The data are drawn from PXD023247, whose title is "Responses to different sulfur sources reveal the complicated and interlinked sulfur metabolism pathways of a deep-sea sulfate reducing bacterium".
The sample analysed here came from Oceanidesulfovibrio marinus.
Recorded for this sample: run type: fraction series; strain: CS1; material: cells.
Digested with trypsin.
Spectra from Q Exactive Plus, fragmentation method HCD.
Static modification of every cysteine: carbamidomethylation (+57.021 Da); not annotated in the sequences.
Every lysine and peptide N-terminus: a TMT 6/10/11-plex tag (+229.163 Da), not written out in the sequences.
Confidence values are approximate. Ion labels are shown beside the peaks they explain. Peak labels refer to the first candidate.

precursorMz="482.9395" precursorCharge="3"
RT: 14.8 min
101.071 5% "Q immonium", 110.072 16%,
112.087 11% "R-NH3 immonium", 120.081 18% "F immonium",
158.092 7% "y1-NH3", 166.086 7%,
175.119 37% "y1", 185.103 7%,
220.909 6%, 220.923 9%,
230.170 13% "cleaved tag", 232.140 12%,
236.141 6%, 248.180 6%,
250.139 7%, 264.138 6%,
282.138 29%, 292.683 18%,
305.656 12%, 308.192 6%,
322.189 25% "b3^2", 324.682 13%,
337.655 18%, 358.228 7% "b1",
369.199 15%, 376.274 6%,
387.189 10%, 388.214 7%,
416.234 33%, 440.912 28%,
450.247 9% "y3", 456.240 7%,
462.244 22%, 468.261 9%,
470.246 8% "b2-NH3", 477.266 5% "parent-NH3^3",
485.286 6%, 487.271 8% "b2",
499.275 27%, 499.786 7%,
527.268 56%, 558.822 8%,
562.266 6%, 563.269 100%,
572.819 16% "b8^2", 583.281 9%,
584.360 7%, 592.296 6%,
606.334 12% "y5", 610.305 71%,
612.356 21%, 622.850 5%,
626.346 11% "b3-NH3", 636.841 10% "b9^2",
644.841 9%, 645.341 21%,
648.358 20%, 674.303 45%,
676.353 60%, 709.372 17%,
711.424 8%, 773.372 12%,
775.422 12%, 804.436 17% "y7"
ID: QERPTGVFQR (high)
Modifications: only the fixed ones
Precursor error: +1.7 ppm
Source protein: Hsp20/alpha crystallin family protein (DQK91_13530, A0A6P1ZIB0)
Location: 86-95
Neutral mass: 1445.797 Da
Order taken from the database: P4-T5, G6-V7
Likely interfering peptide: ADM(+15.99)IVM(+15.99)GTHGR [z=3] - 232.140 = y2, 369.199 = y3, 416.234 = b2, 527.268 = y5, 563.269 = b3, 674.303 = y6, 676.353 = b4, 773.372 = y7, 775.422 = b5